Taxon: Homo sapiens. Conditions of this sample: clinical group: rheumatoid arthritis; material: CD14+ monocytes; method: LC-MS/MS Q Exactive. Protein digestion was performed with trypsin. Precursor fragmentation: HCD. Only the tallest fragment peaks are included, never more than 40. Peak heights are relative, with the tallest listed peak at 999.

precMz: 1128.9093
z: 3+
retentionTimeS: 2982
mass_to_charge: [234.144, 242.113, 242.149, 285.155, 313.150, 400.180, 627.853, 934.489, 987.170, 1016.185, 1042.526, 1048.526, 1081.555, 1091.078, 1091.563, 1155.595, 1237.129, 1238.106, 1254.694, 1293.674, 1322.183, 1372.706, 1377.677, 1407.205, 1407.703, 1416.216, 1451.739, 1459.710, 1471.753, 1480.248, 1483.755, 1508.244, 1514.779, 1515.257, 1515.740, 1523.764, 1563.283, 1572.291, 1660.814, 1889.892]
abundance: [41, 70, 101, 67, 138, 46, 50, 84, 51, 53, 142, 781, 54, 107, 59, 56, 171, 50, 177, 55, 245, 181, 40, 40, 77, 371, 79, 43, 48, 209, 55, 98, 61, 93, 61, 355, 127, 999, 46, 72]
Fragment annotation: 234.144: y2, 1254.694: y11, 627.853: y11^2, 1483.755: y13, 934.489: y16^2, 1091.078: y19^2, 1155.595: y20^2, 1237.129: y21^2, 1293.674: y22^2, 1322.183: y23^2, 1372.706: y24^2, 1416.216: y25^2, 1451.739: y26^2, 1480.248: y27^2, 1523.764: y28^2, 1572.291: y29^2, 1048.526: y29^3, 1081.555: y30^3, 242.149: b3, 1407.205: y25-H2O^2, 1407.703: y25-NH3^2, 1471.753: y27-NH3^2, 1515.257: y28-NH3^2, 1563.283: y29-H2O^2, 242.113: internal PSG, 313.150: internal PSGA, 400.180: internal PSGAS
Sequence: AAVPSGASTGIYEALELRDNDKTRYMGKGVSK
Match confidence: good
Lower-ranked matches: none close
Modified residues: none; Monoisotopic mass: 3383.7144 Da; Precursor mass error: -2.4 ppm; Share of listed intensity explained: 85%; Bond coverage: 16 of 31; Protein's organism: Homo sapiens; Observed mass: 3383.706 Da; Order taken from the database: A14-E16, L17-D19, N20-D21, K22-V30, S31-K32